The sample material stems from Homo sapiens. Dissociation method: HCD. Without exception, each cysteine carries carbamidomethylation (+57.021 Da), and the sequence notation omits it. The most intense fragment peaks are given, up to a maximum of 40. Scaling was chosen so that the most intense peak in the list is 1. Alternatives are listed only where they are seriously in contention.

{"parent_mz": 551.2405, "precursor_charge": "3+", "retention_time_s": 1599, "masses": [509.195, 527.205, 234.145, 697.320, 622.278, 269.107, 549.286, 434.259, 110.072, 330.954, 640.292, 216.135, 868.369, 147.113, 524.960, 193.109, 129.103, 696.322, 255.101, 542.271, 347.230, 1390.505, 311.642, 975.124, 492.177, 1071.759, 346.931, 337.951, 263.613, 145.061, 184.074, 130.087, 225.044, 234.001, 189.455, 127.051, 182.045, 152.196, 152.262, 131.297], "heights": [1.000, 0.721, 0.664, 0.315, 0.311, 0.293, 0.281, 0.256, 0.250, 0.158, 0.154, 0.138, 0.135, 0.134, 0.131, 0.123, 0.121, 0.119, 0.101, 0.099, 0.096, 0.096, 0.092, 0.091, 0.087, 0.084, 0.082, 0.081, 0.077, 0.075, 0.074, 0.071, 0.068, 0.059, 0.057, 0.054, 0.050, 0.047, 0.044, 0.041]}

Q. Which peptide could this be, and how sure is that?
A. HMNGSLGSGDM(+15.99)DSISK
Confidence in the match: almost certain, 99%

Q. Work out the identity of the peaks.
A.
- b5-H2O, 509.195
- b5, 527.205
- y2, 234.145
- b7, 697.320
- b6-H2O, 622.278
- b2, 269.107
- y5, 549.286
- y4, 434.259
- imm H, 110.072
- b6, 640.292
- y2-H2O, 216.135
- y8, 868.369
- y1, 147.113
- y1-H2O, 129.103
- y6, 696.322
- b5-H2O^2, 255.101
- y3, 347.230
- b6-H2O^2, 311.642
- int. GS, 145.061
- y1-NH3, 130.087
- int. GS-H2O, 127.051

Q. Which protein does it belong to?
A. Single-stranded DNA-binding protein 2 (SSBP2, P81877), residues 304 to 319.

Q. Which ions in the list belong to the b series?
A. b2, b5, b6 and b7.

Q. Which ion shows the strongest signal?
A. m/z 509.195 is due to b5-H2O, that is, the first 5 residues (HMNGS), charge 1+ after loss of water.